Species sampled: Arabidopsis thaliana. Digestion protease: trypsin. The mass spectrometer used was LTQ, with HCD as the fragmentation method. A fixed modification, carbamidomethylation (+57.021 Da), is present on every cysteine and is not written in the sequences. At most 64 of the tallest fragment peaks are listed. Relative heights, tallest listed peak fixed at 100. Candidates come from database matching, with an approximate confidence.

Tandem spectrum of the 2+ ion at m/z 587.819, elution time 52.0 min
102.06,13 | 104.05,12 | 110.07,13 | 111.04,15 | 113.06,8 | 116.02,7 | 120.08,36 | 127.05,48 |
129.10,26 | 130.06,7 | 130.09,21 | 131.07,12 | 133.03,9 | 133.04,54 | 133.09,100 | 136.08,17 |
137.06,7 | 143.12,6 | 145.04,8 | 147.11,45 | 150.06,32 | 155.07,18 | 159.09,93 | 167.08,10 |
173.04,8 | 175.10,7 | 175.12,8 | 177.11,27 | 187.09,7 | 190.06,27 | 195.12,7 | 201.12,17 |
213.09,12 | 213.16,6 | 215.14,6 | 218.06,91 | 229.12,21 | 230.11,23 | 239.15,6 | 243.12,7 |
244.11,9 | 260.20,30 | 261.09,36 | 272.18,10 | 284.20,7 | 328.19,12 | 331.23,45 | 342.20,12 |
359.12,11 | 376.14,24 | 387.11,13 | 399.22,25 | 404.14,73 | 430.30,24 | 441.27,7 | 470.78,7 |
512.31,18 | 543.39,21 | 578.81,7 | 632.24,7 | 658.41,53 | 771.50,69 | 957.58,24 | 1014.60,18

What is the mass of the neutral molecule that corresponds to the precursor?
It comes to 1173.623 Da, via (m/z − 1.00728) × 2.

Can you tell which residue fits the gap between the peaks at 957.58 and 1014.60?
Between the peaks lies a gap of 57.02, matching glycine (G), for which the residue mass is 57.02.

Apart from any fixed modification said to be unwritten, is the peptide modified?
The answer is no.

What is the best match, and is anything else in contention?
CGWLDIVALK - 99%

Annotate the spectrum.
immonium W at 159.09 | b2 at 218.06 | b3 at 404.14 | y7 at 771.50 | a1 at 133.04 | y6 at 658.41 | y1 at 147.11 | y3 at 331.23 | y2 at 260.20 | a2 at 190.06 | y1-H2O at 129.10 | DIVA internal at 399.22 | y4 at 430.30 | a3 at 376.14 | y8 at 957.58 | y5 at 543.39 | LD internal at 229.12 | y1-NH3 at 130.09 | y9 at 1014.60 | LD-CO internal at 201.12 | LDI internal at 342.20 | DIV internal at 328.19 | GW internal at 244.11 | p-H2O^2 at 578.81 | IVA internal at 284.20 | y8-NH3^2 at 470.78 | LDIV internal at 441.27 | IV internal at 213.16

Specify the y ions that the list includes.
y1, y2, y3, y4, y5, y6, y7, y8 and y9.

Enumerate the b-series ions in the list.
b2 and b3.

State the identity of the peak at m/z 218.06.
m/z 218.06 = b2; the first 2 residues (CG), charge 1+.

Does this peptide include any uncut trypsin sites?
None were missed.